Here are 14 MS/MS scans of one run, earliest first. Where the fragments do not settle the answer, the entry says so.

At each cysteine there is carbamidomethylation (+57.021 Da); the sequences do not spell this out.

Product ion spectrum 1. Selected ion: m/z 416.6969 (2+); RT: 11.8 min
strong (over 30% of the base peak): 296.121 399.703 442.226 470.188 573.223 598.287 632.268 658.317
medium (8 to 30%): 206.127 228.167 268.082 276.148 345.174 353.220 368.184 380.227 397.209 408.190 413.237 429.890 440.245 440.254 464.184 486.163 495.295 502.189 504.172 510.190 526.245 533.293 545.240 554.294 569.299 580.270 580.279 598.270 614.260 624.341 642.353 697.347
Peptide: unassigned
Observed mass: 831.379 Da

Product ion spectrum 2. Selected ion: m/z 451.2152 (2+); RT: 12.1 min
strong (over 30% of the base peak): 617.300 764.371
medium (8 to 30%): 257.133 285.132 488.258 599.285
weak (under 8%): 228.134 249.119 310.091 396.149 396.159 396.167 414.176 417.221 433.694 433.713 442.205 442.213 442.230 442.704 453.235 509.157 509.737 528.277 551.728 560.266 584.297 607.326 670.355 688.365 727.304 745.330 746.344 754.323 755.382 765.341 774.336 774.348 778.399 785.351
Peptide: unknown
Observed mass: 900.416 Da

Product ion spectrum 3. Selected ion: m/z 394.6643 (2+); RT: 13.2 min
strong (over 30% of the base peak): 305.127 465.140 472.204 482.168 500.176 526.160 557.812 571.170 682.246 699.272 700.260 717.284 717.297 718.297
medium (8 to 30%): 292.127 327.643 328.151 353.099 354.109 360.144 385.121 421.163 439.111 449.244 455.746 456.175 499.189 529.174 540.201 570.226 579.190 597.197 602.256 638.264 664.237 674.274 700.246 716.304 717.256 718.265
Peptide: none found
Observed mass: 787.314 Da

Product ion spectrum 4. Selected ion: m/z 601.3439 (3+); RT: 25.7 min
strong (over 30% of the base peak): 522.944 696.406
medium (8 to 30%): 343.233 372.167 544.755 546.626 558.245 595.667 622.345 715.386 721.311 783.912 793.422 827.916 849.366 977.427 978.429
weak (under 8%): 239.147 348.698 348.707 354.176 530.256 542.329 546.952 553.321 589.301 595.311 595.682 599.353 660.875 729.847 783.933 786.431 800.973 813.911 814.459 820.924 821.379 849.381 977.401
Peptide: unknown
Observed mass: 1801.010 Da

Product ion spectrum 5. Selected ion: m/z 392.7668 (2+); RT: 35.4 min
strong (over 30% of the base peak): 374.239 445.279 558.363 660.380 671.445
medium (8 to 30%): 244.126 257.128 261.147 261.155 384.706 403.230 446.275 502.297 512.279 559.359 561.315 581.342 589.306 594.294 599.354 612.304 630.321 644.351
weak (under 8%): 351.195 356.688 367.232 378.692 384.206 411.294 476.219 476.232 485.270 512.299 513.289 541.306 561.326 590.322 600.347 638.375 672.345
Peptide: IILAINK
Chance of being right: 90%
Modified residues: none
Calculated mass: 783.5218 Da
Error: -3.5 ppm
Source protein: Elongation factor 1-alpha (tuf, A0ABY6HQ50)
Observed mass: 783.519 Da
Order taken from the database: N6-K7
Explained peaks: 261.155 y2, 374.239 y3, 445.279 y4, 558.363 y5, 671.445 y6, 411.294 b4, 244.126 y2-NH3

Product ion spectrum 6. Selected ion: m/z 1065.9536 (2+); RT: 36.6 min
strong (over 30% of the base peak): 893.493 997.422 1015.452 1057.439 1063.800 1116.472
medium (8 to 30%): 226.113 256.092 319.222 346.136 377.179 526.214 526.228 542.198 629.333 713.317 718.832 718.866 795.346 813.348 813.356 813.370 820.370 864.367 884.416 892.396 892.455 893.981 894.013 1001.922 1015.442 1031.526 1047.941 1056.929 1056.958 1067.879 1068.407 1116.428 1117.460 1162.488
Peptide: no peptide assigned
Observed mass: 2129.893 Da

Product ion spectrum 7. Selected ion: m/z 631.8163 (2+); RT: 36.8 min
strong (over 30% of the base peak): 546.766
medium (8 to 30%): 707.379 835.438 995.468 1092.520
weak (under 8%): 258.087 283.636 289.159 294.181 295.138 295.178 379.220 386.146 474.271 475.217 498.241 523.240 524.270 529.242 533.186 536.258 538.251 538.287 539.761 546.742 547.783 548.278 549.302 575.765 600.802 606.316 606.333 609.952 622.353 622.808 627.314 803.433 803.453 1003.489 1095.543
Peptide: GIPCQTGFLNR
Chance of being right: 95%
Modified residues: only the fixed ones
Calculated mass: 1261.6237 Da
Error: -4.5 ppm
Source protein: Tetrahedral aminopeptidase (NEF87_002436, A0ABY6HRL5)
Observed mass: 1261.618 Da
Order taken from the database: G1-I2, G7-L9, N10-R11
Explained peaks: 289.159 y2, 606.333 y5, 707.379 y6, 835.438 y7, 995.468 y8, 498.241 y8^2+, 1092.520 y9, 546.766 y9^2+, 622.808 parent-H2O^2+, 258.087 internal PC, 386.146 internal PCQ

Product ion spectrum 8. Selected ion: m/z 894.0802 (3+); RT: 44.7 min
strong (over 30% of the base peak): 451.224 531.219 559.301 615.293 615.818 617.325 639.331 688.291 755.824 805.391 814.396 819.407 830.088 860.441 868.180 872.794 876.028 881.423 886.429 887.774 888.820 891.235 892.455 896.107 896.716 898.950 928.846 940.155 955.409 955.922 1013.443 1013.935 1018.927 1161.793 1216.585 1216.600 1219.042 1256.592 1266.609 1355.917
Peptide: unidentified
Observed mass: 2679.219 Da

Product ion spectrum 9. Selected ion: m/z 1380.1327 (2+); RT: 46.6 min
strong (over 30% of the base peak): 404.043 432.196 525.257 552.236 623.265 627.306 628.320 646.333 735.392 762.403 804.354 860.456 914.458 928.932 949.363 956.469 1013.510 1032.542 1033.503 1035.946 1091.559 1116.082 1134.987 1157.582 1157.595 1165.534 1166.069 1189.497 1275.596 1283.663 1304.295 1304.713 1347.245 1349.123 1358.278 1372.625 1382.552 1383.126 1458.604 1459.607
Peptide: none found
Observed mass: 2758.251 Da

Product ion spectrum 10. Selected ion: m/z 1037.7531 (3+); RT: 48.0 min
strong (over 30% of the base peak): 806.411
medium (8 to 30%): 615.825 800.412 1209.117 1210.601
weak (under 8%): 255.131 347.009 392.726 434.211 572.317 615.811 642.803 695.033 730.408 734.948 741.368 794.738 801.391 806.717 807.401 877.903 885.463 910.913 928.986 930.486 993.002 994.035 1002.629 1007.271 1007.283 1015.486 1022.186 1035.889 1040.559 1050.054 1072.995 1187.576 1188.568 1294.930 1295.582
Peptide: no reliable match
Observed mass: 3110.237 Da

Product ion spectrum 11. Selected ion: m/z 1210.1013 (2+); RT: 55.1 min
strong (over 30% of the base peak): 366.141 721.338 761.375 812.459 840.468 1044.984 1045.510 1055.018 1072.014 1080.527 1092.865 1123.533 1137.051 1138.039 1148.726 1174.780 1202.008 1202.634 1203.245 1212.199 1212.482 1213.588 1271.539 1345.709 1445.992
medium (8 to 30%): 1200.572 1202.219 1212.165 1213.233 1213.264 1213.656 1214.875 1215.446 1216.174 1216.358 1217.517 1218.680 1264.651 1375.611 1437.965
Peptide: unassigned
Observed mass: 2418.188 Da

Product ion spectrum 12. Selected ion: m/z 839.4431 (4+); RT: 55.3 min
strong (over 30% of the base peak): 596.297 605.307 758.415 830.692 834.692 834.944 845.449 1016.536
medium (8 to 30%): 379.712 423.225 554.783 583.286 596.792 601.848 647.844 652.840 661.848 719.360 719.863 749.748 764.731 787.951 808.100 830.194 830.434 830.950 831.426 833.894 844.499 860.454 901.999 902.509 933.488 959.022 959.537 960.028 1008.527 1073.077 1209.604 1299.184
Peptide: unidentified
Observed mass: 3353.743 Da

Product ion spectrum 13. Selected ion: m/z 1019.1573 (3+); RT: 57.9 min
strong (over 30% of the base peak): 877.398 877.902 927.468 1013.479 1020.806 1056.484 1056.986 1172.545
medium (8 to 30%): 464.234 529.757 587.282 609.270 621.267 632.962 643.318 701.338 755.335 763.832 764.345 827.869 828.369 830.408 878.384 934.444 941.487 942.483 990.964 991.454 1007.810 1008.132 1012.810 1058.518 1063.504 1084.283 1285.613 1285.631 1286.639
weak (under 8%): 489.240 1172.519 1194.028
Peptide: unknown
Observed mass: 3054.450 Da

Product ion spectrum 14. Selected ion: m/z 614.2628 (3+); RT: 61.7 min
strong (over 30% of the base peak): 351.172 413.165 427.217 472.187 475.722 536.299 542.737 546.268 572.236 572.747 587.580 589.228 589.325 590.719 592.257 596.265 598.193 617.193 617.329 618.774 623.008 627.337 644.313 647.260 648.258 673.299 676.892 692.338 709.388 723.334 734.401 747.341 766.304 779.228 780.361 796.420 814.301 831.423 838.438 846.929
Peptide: not identified
Observed mass: 1839.767 Da

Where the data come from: The specimen is from Candidatus Lokiarchaeum ossiferum. Recorded for this sample: material: formaldehyde-crosslinked cell lysate; treatment: IgG beads (control); extract: immunoprecipitation, on-bead digest. Proteins were proteolysed with trypsin. Recorded on timsTOF HT.